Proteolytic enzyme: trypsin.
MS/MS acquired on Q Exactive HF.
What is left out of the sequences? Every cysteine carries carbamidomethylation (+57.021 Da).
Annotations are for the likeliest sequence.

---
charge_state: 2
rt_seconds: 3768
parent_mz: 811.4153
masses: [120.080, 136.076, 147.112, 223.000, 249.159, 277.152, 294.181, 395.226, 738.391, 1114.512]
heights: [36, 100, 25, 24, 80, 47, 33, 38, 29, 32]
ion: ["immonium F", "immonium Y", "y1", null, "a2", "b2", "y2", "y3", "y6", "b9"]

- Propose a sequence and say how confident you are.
  1) LYEINHNTELTFK (99%)

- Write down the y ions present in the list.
  y1, y2, y3 and y6.

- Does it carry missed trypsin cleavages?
  None.

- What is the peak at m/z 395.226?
  Peak m/z 395.226 -> y3: the last 3 residues (TFK), charge 1+.